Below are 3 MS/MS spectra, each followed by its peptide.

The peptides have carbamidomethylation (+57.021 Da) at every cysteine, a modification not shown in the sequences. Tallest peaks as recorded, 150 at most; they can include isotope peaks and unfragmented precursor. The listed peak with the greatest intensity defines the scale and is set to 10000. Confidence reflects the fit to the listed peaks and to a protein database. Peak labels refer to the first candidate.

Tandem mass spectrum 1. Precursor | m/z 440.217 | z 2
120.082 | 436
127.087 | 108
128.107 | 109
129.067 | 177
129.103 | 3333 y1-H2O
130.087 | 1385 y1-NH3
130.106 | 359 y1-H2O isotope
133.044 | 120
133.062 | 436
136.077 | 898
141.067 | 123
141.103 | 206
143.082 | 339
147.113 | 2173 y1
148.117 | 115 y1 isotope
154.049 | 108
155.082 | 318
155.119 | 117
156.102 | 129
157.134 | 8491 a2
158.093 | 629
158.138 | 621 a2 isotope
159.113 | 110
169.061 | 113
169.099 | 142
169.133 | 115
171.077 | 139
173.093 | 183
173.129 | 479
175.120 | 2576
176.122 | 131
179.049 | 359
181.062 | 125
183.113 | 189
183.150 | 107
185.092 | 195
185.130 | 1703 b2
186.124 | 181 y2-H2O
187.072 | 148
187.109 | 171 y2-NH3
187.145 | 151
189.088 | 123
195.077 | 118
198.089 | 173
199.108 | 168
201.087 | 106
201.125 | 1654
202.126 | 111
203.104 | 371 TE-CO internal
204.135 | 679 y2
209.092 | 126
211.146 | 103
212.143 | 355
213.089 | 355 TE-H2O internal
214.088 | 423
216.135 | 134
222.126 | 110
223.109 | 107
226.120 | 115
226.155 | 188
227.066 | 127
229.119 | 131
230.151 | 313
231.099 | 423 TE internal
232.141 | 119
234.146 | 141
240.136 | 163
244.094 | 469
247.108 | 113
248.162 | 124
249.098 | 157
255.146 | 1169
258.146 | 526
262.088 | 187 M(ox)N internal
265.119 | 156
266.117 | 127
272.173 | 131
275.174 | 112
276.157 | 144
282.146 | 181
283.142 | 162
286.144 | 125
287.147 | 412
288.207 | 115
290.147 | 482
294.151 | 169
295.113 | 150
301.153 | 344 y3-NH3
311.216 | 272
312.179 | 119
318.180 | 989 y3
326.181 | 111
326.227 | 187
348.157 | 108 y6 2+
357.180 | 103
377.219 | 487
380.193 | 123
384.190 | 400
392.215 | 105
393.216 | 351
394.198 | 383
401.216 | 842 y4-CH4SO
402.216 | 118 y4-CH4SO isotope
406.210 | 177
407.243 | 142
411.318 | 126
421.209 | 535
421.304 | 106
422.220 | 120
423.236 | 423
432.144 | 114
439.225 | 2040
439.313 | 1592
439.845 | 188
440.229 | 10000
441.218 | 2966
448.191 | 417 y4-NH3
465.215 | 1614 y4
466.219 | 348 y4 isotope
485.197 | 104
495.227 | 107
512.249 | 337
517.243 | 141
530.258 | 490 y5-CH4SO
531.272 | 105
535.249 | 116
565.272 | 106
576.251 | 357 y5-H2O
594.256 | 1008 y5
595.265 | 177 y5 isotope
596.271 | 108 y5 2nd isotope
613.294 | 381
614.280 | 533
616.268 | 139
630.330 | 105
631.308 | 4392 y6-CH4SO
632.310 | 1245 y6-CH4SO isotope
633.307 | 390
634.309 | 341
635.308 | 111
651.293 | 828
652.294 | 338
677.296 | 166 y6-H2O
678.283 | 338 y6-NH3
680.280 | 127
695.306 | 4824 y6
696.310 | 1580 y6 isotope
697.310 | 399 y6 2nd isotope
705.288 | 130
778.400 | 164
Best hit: AITEM(ox)NGK
Confidence: almost certain
Modifications: oxidation on M5 | Molecular formula: C35H62N10O14S | Monoisotopic mass: 878.4168 Da | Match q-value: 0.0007

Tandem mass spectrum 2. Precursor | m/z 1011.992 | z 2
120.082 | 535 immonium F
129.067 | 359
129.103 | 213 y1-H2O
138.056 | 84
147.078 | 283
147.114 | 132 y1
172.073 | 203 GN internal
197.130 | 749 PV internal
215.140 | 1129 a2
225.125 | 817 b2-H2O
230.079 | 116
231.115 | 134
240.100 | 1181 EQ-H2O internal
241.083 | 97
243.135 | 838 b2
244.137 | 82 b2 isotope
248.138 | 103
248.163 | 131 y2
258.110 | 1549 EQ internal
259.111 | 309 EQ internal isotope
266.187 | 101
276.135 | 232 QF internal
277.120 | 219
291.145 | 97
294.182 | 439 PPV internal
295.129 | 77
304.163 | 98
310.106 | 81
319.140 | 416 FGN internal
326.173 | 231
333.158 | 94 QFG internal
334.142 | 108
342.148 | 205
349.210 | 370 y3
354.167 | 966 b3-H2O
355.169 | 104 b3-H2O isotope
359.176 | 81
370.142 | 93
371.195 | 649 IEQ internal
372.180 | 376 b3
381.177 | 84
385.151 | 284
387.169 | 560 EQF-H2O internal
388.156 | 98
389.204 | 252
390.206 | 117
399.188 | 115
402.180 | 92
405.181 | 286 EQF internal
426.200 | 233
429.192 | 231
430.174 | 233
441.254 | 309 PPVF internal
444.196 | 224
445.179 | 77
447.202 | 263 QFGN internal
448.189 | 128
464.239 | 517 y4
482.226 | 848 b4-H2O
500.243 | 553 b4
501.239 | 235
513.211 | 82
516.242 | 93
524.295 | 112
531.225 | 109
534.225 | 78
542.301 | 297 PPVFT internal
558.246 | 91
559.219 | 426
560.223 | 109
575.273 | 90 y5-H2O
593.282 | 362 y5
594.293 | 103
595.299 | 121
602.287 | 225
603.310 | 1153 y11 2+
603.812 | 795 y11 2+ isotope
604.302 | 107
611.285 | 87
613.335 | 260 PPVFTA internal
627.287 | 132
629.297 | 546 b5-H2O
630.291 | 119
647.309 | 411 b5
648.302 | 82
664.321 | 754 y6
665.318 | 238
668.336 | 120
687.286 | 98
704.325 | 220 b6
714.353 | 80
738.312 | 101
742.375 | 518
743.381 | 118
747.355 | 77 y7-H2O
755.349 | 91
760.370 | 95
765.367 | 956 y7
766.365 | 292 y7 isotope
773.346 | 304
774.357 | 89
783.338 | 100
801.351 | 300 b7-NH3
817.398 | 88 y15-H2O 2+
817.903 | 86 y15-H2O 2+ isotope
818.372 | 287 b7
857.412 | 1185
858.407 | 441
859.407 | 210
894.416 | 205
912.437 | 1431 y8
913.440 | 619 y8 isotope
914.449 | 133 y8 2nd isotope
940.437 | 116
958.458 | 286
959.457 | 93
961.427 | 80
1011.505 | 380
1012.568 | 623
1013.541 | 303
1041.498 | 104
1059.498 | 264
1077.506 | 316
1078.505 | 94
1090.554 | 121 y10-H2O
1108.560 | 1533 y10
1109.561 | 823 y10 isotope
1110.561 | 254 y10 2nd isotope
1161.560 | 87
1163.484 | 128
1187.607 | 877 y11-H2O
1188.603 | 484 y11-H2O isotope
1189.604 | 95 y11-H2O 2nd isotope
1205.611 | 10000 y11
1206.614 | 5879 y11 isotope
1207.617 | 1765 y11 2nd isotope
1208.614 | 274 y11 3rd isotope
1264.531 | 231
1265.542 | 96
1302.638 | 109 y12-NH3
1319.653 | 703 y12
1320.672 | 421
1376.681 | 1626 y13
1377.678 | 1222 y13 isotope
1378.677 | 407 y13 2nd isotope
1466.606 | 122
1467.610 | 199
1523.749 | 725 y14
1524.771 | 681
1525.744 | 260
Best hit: EIEQFGNPPVFTAEDTTK
Confidence: almost certain
Modifications: none | Molecular formula: C90H135N21O32 | Monoisotopic mass: 2021.9582 Da | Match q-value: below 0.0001

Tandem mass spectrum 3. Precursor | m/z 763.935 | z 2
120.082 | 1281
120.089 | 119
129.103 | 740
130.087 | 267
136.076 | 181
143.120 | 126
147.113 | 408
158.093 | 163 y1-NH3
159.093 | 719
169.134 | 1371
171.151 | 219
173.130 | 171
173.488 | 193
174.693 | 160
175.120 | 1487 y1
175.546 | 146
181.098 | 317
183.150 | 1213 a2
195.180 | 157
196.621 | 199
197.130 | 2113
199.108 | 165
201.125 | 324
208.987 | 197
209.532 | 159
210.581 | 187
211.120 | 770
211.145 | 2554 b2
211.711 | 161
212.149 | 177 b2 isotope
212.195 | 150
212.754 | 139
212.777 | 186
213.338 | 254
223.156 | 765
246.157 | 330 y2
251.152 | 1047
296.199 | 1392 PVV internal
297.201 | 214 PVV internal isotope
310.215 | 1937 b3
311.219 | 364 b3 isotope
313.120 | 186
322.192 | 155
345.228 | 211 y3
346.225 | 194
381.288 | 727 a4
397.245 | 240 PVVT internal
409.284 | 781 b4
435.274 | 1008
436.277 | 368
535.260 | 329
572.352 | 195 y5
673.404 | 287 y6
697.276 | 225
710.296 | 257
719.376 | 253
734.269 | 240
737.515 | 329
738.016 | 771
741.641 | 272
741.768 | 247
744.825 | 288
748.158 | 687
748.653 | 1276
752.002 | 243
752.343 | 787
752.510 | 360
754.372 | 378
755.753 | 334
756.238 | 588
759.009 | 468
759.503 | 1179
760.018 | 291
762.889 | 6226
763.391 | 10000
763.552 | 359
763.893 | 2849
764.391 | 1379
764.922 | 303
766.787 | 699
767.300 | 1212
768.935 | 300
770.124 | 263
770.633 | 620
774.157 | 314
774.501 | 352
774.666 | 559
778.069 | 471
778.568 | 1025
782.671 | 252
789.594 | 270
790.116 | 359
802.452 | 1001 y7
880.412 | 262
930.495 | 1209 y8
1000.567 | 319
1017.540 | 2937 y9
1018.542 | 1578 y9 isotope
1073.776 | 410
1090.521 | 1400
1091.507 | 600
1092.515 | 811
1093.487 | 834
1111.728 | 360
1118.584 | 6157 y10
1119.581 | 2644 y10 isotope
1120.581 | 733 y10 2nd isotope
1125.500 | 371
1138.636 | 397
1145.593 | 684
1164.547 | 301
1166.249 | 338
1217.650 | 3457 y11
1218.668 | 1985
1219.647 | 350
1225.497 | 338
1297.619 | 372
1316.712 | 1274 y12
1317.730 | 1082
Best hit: LPVVTSQETNLVAR
Confidence: almost certain
Modifications: none | Molecular formula: C66H115N19O22 | Monoisotopic mass: 1525.8464 Da | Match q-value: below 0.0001

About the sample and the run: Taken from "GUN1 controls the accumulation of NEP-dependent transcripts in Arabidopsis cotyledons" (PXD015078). Derived from Arabidopsis thaliana. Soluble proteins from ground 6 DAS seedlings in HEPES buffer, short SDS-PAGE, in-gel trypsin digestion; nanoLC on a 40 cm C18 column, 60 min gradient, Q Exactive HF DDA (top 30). Digestion of the proteins employed trypsin.